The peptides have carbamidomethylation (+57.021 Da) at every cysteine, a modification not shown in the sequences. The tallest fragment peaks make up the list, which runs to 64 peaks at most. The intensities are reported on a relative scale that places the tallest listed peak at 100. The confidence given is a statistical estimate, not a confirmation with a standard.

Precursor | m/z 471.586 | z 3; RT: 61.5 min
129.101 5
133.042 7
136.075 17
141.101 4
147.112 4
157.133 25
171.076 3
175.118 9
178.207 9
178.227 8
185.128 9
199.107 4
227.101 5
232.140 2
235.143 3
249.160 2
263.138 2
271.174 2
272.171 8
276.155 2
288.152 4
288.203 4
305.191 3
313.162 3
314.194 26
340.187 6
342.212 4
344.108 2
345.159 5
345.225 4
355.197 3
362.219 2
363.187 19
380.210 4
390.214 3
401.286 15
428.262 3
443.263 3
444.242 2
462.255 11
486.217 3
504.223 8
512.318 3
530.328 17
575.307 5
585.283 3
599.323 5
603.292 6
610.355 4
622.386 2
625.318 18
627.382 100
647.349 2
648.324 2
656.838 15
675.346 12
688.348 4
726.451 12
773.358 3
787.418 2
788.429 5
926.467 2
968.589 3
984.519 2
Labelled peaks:
* 129.101 = y1-H2O
* 136.075 = immonium Y
* 147.112 = y1
* 276.155 = y2
* 313.162 = y5++
* 362.219 = a2
* 363.187 = y3
* 390.214 = b2
* 444.242 = y4-H2O
* 462.255 = y4
* 625.318 = y5
* 647.349 = a5
* 675.346 = b5
* 788.429 = b6
Hits:
1. K[GG]FLDGIYVSEK (99%)
Molecular formula: C65H101N15O20
Calculated monoisotopic mass: 1411.7347 Da
Intensity explained: 21%
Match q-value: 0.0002
Protein: Large ribosomal subunit protein uL6 (RPL9, P32969)
Position in protein: 174-184
Organism: Homo sapiens

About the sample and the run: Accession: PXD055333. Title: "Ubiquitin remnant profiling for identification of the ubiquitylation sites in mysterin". The sample comes from Homo sapiens. The sample: strain: HEK293T; material: cells; genotype: mysterin RZ finger mutant (H4509A) overexpression; extract: K-ε-GG ubiquitin remnant peptide enrichment. The protein sample was treated with trypsin for digestion. The fragmentation method was HCD, and the measurements were made on Orbitrap Fusion Lumos.